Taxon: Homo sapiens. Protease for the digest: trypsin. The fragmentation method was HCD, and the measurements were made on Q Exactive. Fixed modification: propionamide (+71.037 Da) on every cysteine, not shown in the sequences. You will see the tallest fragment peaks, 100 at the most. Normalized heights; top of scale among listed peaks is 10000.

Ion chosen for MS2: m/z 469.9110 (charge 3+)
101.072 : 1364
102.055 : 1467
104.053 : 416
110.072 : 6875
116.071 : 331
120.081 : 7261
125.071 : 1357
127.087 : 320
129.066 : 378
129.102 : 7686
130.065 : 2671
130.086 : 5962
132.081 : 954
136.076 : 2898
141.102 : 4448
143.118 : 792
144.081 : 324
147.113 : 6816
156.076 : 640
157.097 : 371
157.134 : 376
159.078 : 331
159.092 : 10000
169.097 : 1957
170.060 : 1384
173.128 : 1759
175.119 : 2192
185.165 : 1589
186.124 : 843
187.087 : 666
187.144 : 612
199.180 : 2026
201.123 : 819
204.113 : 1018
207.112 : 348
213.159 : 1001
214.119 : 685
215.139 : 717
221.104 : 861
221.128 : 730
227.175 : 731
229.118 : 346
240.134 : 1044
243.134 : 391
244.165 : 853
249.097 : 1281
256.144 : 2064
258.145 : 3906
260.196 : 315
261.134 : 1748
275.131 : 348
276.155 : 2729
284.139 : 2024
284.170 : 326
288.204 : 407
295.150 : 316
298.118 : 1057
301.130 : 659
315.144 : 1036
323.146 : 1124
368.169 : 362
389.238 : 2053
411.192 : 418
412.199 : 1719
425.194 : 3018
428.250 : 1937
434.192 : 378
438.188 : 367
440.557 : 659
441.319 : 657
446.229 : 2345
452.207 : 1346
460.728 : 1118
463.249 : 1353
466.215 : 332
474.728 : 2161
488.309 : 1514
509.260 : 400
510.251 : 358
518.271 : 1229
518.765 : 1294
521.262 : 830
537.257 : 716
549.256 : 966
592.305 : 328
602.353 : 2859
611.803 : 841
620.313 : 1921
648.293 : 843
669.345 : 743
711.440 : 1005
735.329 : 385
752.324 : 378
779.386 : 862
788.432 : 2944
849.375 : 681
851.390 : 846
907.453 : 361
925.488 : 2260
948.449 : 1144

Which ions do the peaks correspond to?
147.11 -> y1; 276.16 -> y2; 389.24 -> y3; 488.31 -> y4; 602.35 -> y5; 788.43 -> y6; 925.49 -> y7; 463.25 -> y7++; 620.31 -> y9++; 446.23 -> y10+++; 169.10 -> b2; 510.25 -> b8++; 129.10 -> y1-H2O; 130.09 -> y1-NH3; 258.15 -> y2-H2O; 518.27 -> y8-H2O++; 518.77 -> y8-NH3++; 611.80 -> y9-NH3++; 141.10 -> a2; 185.17 -> int(VL-CO); 186.12 -> int(NV-CO); 213.16 -> int(VL); 214.12 -> int(NV); 215.14 -> int(LE-CO); 243.13 -> int(LE); 256.14 -> int(PW-CO); 284.14 -> int(PW); 301.13 -> int(WN); 315.14 -> int(WQ); 412.20 -> int(PWQ); 438.19 -> int(HWN); 452.21 -> int(WQH); 537.26 -> int(HWNV); 549.26 -> int(PWQH); 849.38 -> int(PWQHWN); 101.07 -> immonium Q; 102.06 -> immonium E; 110.07 -> immonium H; 159.09 -> immonium W

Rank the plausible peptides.
APWQHWNVLEK
Conf.: 99%
Also possible: none in contention